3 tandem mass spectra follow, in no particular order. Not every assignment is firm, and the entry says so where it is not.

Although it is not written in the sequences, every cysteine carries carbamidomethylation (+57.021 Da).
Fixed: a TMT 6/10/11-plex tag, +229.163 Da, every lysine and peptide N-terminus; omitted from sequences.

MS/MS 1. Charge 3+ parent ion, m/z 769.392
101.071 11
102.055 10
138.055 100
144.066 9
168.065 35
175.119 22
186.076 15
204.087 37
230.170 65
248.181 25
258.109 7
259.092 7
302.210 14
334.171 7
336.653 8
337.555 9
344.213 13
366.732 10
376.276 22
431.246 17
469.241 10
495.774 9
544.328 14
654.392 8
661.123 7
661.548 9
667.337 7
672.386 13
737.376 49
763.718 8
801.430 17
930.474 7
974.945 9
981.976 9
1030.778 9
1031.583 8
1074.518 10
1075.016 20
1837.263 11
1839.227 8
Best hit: NSLQEQ[Deamidated]QEEEEEARK (confidence 0.50); else NSLQEQQEEEEEARK via the M+1 peak (confidence 0.35)
Deamidation and a 13C precursor both add about 1 Da.
Protein's organism: Mus musculus
Peaks accounted for, assuming the first:
376.276 → y1
302.210 → y3++
366.732 → y4++
495.774 → y6++
981.976 → y14++
344.213 → b1
431.246 → b2
544.328 → b3
672.386 → b4
801.430 → b5
930.474 → b6
763.718 → precursor-NH3+++
101.071 → Q immonium
102.055 → E immonium
230.170 → tag ion

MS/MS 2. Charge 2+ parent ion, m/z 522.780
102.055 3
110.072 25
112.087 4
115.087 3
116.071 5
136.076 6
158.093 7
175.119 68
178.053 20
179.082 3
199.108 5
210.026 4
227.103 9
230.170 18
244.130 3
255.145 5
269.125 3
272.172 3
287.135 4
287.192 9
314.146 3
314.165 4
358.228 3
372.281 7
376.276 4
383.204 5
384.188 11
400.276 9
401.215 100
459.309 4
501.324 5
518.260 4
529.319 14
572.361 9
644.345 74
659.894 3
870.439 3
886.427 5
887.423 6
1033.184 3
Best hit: GLEDPER (confidence 0.95)
Protein's organism: Mus musculus
Order not fixed by the main ion series: P5-E6
Peaks accounted for:
175.119 → y1
401.215 → y3
287.192 → b1
400.276 → b2
529.319 → b3
644.345 → b4
870.439 → b6
158.093 → y1-NH3
287.135 → y2-NH3
383.204 → y3-H2O
384.188 → y3-NH3
372.281 → a2
501.324 → a3
199.108 → internal PE-CO
227.103 → internal PE
102.055 → E immonium
112.087 → R-NH3 immonium
230.170 → tag ion

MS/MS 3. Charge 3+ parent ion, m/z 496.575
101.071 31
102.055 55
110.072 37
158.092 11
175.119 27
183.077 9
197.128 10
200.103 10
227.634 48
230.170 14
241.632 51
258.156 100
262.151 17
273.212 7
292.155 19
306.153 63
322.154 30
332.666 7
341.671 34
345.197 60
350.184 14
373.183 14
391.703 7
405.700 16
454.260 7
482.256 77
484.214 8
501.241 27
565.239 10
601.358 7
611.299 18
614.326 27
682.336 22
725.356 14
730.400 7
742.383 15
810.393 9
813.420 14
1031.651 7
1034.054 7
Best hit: N[Deamidated]HEAQIQDM[Oxidation]R (confidence 0.99)
Protein's organism: Mus musculus
Order not fixed by the main ion series: Q7-D8
Peaks accounted for:
175.119 → y1
322.154 → y2
565.239 → y4
345.197 → b1
482.256 → b2
241.632 → b2++
611.299 → b3
306.153 → b3++
682.336 → b4
341.671 → b4++
810.393 → b5
405.700 → b5++
158.092 → y1-NH3
258.156 → y2-CH4SO
373.183 → y3-CH4SO
501.241 → y4-CH4SO
614.326 → y5-CH4SO
742.383 → y6-CH4SO
813.420 → y7-CH4SO
332.666 → b4-H2O++
454.260 → a2
200.103 → internal AQ
101.071 → Q immonium
102.055 → E immonium
110.072 → H immonium
230.170 → tag ion

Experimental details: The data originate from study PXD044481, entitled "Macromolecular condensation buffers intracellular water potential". Origin (species): Mus musculus. Sample details: material: primary lung fibroblasts; tmt channels: control, hypoosmotic, hyperosmotic, low temperature, high temperature (duplicates) mixed in one run. The sample was digested using trypsin. Acquired on Q Exactive with HCD.